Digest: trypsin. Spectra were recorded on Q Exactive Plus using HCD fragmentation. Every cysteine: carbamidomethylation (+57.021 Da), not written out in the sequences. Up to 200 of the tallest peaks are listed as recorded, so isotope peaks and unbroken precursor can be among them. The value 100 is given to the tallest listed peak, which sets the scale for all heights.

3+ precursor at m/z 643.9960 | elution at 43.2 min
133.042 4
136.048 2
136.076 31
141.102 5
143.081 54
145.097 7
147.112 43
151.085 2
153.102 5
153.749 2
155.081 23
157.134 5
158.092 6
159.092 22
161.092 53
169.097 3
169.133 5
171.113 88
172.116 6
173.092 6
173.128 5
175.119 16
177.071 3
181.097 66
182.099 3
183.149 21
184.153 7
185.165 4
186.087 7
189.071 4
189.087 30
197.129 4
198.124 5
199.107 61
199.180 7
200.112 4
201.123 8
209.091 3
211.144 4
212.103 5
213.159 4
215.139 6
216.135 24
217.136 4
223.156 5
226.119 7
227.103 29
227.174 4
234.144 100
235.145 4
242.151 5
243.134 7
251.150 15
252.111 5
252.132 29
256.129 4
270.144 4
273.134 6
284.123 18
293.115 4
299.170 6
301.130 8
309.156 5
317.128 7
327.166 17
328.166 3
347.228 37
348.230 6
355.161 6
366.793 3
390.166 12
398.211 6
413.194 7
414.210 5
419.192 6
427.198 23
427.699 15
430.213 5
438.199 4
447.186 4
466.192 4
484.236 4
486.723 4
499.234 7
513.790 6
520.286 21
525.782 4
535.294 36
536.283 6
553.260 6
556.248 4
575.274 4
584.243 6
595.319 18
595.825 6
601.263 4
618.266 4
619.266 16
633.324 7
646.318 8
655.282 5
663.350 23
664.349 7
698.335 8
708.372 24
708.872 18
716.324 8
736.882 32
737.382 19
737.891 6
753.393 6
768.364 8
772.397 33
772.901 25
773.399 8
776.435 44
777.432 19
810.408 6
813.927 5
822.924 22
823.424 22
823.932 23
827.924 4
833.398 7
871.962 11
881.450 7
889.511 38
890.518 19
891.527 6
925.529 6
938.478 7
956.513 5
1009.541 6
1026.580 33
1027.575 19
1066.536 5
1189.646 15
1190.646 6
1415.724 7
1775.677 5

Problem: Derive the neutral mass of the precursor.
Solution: Mass (neutral) 1928.966 Da, computed as (m/z − 1.00728) × 3.

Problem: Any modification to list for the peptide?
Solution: No, none.

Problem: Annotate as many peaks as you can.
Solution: [(147.112, "y1+"), (234.144, "y2+"), (347.228, "y3+"), (535.294, "y5+"), (663.350, "y6+"), (776.435, "y7+"), (889.511, "y8+"), (1026.580, "y9+"), (513.790, "y9++"), (1189.646, "y10+"), (595.319, "y10++"), (1415.724, "y12+"), (708.372, "y12++"), (736.882, "y13++"), (772.397, "y14++"), (216.135, "y2-H2O+"), (646.318, "y6-NH3+"), (1009.541, "y9-NH3+"), (226.119, "internal-AGP"), (256.129, "internal-PSA"), (284.123, "internal-GPE"), (299.170, "internal-LQG"), (317.128, "internal-QGM"), (355.161, "internal-AGPE"), (390.166, "internal-PEY"), (414.210, "internal-YHL"), (430.213, "internal-LQGM"), (447.186, "internal-GPEY"), (753.393, "internal-PEYHLL"), (136.076, "Imm-Y"), (217.136, "y2-H2O+ M+1"), (235.145, "y2+ M+1"), (348.230, "y3+ M+1"), (595.825, "y10++ M+1"), (664.349, "y6+ M+1"), (708.872, "y12++ M+1"), (737.382, "y13++ M+1"), (737.891, "y13++ M+2"), (772.901, "y14++ M+1"), (773.399, "y14++ M+2"), (777.432, "y7+ M+1"), (890.518, "y8+ M+1"), (891.527, "y8+ M+2"), (1027.575, "y9+ M+1"), (1190.646, "y10+ M+1")]

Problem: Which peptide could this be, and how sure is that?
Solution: TTPSAGPEYHLLQGMLSK
Estimated probability: 98%